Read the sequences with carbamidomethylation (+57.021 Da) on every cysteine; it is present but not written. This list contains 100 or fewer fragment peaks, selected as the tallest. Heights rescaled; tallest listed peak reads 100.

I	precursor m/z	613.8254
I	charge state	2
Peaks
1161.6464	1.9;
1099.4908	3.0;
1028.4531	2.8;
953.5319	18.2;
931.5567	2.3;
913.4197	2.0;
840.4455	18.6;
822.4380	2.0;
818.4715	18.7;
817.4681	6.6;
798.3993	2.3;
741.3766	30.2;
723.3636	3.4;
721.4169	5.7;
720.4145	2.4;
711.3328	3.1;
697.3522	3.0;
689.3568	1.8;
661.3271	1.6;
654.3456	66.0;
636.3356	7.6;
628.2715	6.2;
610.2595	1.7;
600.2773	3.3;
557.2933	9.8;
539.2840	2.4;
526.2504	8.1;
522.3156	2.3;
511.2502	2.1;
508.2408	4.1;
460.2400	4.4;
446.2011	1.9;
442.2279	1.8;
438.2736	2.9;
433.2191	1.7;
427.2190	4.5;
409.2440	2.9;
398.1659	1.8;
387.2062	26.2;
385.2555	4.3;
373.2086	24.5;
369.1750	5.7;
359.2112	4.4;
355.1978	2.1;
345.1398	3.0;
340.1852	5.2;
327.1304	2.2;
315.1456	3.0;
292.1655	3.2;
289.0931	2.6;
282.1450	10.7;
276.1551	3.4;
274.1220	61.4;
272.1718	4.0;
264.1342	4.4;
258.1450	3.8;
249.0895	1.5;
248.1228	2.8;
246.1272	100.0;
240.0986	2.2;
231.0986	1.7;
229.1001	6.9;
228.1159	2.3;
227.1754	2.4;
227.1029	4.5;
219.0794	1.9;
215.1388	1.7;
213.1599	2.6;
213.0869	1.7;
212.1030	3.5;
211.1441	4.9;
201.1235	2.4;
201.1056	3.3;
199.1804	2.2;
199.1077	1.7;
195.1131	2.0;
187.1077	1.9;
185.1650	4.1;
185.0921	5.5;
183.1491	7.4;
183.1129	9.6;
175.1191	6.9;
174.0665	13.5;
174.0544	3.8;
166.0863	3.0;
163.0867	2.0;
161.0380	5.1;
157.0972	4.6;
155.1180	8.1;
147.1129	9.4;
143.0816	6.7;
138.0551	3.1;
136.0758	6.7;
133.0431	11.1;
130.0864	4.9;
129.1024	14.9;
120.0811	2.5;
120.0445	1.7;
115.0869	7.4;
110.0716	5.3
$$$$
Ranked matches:
- CLIVSPPSPEK - 99%
Theoretical neutral mass: 1225.6377 Da
Bond coverage: 9 of 10
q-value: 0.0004
Precursor neutral mass: 1225.636 Da
Stretches of unproven order: C1-L2
What each peak is:
147.1129  y1 +K
276.1551  y2 +E
373.2086  y3 +P
460.2400  y4 +S
557.2933  y5 +P
654.3456  y6 +P
741.3766  y7 +S
840.4455  y8 +V
953.5319  y9 +I
274.1220  b2 +CL
387.2062  b3 +I
129.1024  y1-H2O
130.0864  y1-NH3
258.1450  y2-H2O
355.1978  y3-H2O
442.2279  y4-H2O
539.2840  y5-H2O
636.3356  y6-H2O
723.3636  y7-H2O
822.4380  y8-H2O
133.0431  a1
246.1272  a2
359.2112  a3
157.0972  int SP-CO
185.0921  int SP
185.1650  int IV-CO
187.1077  int VS
195.1131  int PP
199.1077  int PE-CO
199.1804  int LI-CO
213.1599  int IV
227.1029  int PE
227.1754  int LI
264.1342  int SPP-H2O
282.1450  int SPP
369.1750  int SPPS
508.2408  int PPSPE

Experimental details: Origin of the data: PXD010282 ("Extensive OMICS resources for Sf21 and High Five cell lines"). The study covers Spodoptera frugiperda and Trichoplusia ni. Recorded for this sample: strain: Sf21; material: cells; extract: tryptic peptides, high pH reversed-phase prefractionated; method: MaxQuant Andromeda peak list, HCD FTMS. The digesting enzyme was trypsin. Charge deconvolution was applied to those fragments whose charge was readable.